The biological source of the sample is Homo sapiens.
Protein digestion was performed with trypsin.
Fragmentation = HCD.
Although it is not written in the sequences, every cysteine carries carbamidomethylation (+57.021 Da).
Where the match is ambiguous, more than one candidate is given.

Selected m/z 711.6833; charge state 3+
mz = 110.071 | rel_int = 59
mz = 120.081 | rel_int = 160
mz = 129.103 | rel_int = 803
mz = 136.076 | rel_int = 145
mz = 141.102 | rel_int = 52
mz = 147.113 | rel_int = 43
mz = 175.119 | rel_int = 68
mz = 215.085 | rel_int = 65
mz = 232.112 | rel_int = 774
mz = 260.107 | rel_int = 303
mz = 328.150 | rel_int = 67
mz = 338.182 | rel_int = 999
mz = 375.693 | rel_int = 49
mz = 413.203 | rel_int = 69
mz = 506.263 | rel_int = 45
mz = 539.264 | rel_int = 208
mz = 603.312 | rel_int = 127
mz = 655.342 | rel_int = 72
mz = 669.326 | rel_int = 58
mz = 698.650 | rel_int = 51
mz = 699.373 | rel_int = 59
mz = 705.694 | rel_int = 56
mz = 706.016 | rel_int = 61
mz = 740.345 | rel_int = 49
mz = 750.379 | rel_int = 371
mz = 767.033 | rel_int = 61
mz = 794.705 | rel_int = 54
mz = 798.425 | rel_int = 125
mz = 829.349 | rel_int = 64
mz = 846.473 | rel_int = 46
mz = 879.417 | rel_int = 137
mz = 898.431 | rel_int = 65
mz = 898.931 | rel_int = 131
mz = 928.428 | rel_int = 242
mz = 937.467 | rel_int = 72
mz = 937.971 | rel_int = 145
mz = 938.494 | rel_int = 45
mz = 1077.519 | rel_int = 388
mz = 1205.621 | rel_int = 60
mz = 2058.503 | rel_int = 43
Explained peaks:
ion	m/z
y2	338.182
a2	232.112
y9	1077.519
y6	750.379
b2	260.107
b7	928.428
y9++	539.264
Y immonium	136.076
y15++ iso1	937.971
y7	879.417
b15++ iso1	898.931
y10++	603.312
y13++	798.425
y15++	937.467
internal-PVTD	413.203
y1	175.119
internal-PTE	328.150
b15++	898.431
b6	829.349
y10	1205.621
y6++	375.693
internal-VYDK	506.263
Potential peptides:
* CVYDKYVKPTEPVTDYR (prob. 99%)
Modified residues: only the fixed ones; Chemical formula: C96H145N23O30S; Calculated monoisotopic mass: 2132.0248 Da; Mass error: +1.5 ppm; Share of listed intensity explained: 72%; Backbone bonds with an ion: 9 of 16; Protein match: RNA exonuclease 4 (REXO4, Q9GZR2); Taxon: Homo sapiens